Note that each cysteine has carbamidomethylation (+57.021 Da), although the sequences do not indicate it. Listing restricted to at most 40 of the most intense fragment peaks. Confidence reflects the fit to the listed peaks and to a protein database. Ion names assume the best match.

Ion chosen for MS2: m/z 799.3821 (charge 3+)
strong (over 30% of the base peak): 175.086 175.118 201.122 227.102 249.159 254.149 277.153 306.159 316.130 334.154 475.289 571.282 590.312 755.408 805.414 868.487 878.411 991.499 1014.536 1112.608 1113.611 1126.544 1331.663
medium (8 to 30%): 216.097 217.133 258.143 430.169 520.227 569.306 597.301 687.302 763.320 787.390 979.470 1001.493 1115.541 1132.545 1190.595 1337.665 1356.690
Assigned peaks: 475.289 y4, 590.312 y5 +D, 1132.545 y9, 334.154 b2 +FW, 520.227 b3 +W, 763.320 b5 +EN, 258.143 y2-NH3, 1001.493 y8-NH3, 1115.541 y9-NH3, 306.159 a2, 254.149 int PGV, 430.169 int WEN
Candidates:
  FWWENPGVFTNEQK(carb)DSLQK | 0.35
Observed mass: 2395.124 Da

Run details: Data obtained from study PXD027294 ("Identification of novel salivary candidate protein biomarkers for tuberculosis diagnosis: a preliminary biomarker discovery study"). The biological source of the sample is Homo sapiens. Experimental condition: material: saliva. Proteolytic enzyme: trypsin. Tandem mass spectra were obtained on Q Exactive by means of HCD fragmentation.